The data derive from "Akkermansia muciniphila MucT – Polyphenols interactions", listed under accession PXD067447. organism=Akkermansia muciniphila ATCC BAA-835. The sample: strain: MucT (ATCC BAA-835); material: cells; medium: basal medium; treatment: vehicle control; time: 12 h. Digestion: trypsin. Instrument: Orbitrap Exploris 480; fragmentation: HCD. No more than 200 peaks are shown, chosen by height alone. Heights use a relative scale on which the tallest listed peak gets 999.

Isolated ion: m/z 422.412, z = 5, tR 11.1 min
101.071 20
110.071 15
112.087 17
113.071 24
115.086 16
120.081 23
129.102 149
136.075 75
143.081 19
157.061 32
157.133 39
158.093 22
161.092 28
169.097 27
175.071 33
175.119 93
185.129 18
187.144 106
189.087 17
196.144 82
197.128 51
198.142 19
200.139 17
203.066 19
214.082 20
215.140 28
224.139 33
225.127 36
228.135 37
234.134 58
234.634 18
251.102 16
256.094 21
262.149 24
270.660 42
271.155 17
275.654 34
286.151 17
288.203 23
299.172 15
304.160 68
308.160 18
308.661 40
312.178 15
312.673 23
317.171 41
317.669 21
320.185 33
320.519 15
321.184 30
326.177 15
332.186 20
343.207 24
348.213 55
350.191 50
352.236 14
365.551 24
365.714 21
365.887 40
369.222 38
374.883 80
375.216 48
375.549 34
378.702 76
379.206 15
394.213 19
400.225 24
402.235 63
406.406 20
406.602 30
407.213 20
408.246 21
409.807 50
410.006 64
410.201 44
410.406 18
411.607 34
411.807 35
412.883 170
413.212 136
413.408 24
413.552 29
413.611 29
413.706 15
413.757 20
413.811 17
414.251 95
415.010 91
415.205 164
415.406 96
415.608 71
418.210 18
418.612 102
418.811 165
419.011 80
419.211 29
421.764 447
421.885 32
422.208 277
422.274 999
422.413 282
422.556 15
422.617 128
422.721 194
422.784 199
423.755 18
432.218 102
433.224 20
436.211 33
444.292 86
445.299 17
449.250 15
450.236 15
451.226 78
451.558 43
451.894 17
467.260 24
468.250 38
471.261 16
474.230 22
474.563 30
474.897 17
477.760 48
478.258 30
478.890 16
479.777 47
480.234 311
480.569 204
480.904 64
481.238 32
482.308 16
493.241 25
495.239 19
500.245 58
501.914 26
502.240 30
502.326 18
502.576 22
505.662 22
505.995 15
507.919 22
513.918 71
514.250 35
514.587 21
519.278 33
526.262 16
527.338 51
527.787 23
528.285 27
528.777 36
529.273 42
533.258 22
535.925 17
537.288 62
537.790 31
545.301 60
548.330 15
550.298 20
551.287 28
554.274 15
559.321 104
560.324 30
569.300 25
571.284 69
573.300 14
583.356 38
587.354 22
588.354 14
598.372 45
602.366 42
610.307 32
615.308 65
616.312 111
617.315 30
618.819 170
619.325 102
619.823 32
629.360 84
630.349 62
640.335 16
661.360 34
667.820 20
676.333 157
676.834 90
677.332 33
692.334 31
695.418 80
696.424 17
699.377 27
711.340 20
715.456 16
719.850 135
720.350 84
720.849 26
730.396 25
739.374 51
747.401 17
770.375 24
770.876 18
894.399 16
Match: (pyro)-QIKDTTSDYDREKLQER
Estimated confidence: 0.99
Formula: C88H142N26O34
Share of listed intensity explained: 34%
Bond coverage: 12 of 16
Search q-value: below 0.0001
Neutral mass: 2107.024 Da
Residues whose order the peaks leave open: Q1-I2, K3-D4, R11-K13
Peak assignments: 175.119 y_1, 304.160 y_2, 432.218 y_3, 545.301 y_4, 479.777 y_7²⁺, 320.185 y_7³⁺, 537.288 y_8²⁺, 618.819 y_9²⁺, 412.883 y_9³⁺, 676.333 y_10²⁺, 451.226 y_10³⁺, 719.850 y_11²⁺, 480.234 y_11³⁺, 770.375 y_12²⁺, 513.918 y_12³⁺, 225.127 b_2, 468.250 b_4, 569.300 b_5, 158.093 y_1-NH3, 286.151 y_2-H2O, 528.285 y_4-NH3, 471.261 y_7-NH3²⁺, 528.777 y_8-NH3²⁺, 610.307 y_9-NH3²⁺, 667.820 y_10-NH3²⁺, 711.340 y_11-NH3²⁺, 450.236 b_4-H2O, 551.287 b_5-H2O, 739.374 b_7-H2O, 197.128 a_2, 418.811 precursor-H2O⁵⁺, 419.011 precursor-NH3⁵⁺, 422.413 precursor⁵⁺, 529.273 internal DREK, 101.071 imm(Q), 112.087 imm(R-NH3), 136.075 imm(Y), 320.519 y_7³⁺ iso1, 419.211 precursor-NH3⁵⁺ iso1, 422.617 precursor⁵⁺ iso1, 433.224 y_3 iso1, 451.558 y_10³⁺ iso1, 451.894 y_10³⁺ iso2, 480.569 y_11³⁺ iso1, 480.904 y_11³⁺ iso2, 481.238 y_11³⁺ iso3, 514.250 y_12³⁺ iso1, 514.587 y_12³⁺ iso2, 537.790 y_8²⁺ iso1, 619.325 y_9²⁺ iso1, 619.823 y_9²⁺ iso2, 676.834 y_10²⁺ iso1, 677.332 y_10²⁺ iso2, 720.350 y_11²⁺ iso1, 720.849 y_11²⁺ iso2, 770.876 y_12²⁺ iso1